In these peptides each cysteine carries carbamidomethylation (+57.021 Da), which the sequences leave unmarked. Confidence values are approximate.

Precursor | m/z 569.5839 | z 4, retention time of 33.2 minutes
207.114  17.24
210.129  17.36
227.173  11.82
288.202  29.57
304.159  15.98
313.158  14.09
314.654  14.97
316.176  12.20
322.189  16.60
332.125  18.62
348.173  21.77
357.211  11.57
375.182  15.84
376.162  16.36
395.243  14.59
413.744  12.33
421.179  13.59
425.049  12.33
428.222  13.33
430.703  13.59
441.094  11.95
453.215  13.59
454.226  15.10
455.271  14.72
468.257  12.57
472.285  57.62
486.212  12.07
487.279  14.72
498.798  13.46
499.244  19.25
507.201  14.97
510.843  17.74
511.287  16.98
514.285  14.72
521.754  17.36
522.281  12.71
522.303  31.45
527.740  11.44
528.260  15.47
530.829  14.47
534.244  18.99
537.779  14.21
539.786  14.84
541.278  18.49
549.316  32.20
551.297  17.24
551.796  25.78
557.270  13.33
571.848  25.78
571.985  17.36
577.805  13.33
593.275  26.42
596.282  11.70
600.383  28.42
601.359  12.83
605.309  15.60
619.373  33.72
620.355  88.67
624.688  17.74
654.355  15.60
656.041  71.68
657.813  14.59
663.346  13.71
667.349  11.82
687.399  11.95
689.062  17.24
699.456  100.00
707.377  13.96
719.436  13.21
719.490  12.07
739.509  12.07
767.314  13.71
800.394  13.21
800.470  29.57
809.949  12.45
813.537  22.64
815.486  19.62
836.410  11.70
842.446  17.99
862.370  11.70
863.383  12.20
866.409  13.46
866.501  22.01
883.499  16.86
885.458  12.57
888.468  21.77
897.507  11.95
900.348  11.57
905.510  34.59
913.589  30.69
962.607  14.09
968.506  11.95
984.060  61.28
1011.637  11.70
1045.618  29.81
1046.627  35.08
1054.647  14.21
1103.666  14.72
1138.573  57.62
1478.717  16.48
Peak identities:
ion	m/z
b8-H2O++	413.744
y4	472.285
y9++	530.829
y5	600.383
y17+++	656.041
y18+++	689.062
y6	699.456
y8	913.589
Suggested sequence: IPVPRPPSIEEFTIVKPISR
Probability: 0.90
Chemical formula: C106H175N27O28 | Theoretical neutral mass: 2274.3100 Da | Intensity explained: 16% | Backbone bonds with an ion: 7 of 19 | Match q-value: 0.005 | Taxon: Mus musculus | Neutral mass: 2274.306 Da

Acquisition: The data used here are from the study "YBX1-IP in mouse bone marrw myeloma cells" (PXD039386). This sample is of Mus musculus origin. Proteins interacting with YBX1 were immunoprecipitated from total lysate of mouse bone marrow myeloma cells using a YBX1 antibody and identified by mass spectrometry. Experimental condition: material: bone marrow myeloma cells; treatment: immunoprecipitation with anti-YBX1 antibody; extract: YBX1 immunoprecipitate, in-gel trypsin digest. Enzymatic digestion was performed using trypsin. Instrument and fragmentation method: Q Exactive HF, CID.